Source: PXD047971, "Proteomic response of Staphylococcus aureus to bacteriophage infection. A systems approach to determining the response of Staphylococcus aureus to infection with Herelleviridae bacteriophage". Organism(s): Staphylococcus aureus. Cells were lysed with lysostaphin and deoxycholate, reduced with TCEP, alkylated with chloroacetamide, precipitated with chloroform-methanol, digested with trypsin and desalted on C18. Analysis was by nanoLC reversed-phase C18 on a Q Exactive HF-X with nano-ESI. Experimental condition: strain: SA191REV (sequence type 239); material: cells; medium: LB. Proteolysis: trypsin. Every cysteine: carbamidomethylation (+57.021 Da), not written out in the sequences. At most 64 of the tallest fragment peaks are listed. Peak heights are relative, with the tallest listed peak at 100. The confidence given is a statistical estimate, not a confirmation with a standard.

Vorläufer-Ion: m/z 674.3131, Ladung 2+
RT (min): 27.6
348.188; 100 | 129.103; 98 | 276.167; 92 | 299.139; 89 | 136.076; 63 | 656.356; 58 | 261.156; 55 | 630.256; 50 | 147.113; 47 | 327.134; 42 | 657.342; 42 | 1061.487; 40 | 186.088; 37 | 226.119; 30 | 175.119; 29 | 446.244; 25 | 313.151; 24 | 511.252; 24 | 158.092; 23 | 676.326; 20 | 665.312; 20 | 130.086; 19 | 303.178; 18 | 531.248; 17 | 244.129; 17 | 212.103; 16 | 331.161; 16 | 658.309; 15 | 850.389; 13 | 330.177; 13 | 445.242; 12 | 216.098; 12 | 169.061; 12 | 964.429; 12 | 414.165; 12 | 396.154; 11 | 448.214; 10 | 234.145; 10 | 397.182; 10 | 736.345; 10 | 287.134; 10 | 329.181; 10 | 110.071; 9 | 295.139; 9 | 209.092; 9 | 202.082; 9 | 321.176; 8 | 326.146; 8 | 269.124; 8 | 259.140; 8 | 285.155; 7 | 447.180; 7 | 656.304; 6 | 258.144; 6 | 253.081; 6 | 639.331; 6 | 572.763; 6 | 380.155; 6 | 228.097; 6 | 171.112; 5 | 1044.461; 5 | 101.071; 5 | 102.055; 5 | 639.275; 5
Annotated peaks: Imm-Q 101.071 | Imm-E 102.055 | y1-H2O 129.103 | y1-NH3 130.086 | y1 147.113 | a2 158.092 | b2-NH3 169.061 | b2 186.088 | y2 234.145 | a3 259.140 | b3-H2O 269.124 | b3 287.134 | int TPN-H2O 295.139 | int TPN 313.151 | y3 321.176 | int PNN 326.146 | int PNNA 397.182 | y10^2 531.248 | y11-H2O^2 572.763 | y6 665.312 | y7 736.345 | y8 850.389 | y9 964.429 | y10-NH3 1044.461 | y10 1061.487
Interpretation: NATPNNASQESSK [99%]
Modified residues: none
Monoisotopic mass: 1346.6062 Da
Matched intensity: 32%
Cleavages seen: 9 of 12
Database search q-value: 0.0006
Specificity: one end was not made by the enzyme